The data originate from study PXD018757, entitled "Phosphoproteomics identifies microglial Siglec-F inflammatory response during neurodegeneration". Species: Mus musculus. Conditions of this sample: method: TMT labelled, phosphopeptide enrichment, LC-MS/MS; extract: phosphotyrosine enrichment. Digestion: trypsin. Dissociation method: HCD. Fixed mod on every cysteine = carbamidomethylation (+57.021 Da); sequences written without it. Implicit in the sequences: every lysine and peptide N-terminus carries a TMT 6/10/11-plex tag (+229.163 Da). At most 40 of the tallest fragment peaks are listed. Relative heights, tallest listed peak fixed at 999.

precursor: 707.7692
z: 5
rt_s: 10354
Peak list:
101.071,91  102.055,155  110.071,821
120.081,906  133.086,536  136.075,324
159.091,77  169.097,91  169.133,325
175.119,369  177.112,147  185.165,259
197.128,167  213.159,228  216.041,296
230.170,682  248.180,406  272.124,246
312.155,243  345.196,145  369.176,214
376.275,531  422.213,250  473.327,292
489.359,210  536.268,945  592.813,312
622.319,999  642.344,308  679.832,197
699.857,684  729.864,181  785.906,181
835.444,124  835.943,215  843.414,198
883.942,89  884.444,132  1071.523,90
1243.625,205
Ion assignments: y1 +R 175.119 | y7 1243.625 | y7++ 622.319 | y8++ +D 679.832 | y10++ +LV 785.906 | y11++ +V 835.444 | b1 +D 345.196 | b5 843.414 | b5++ 422.213 | b7 +ID 1071.523 | b7++ 536.268 | b8++ +L 592.813 | b9++ +V 642.344 | b10++ +D 699.857 | b14++ 883.942 | int. PV-CO 169.133 | int. LV-CO 185.165 | int. PV 197.128 | int. LV 213.159 | int. VDG 272.124 | int. VDP 312.155 | int. PVDG 369.176 | Imm-E 102.055 | Imm-H 110.071 | Imm-F 120.081 | Imm-Y 136.075 | Imm-Y(ph) 216.041 | cleaved tag 230.170 | y11++ isotope 835.943 | b14++ isotope 884.444
Candidate: DFVDHIDLVDPVDGVVLVDPEY(+79.97)LKER [0.90]
Mods: phosphorylation on Y22
Monoisotopic mass: 3533.8101 Da
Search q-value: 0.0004
Organism: Mus musculus
Precursor neutral mass: 3533.810 Da
Stretches of unproven order: F2-H5, I6-D7, P11-G14, L17-V18, P20-E25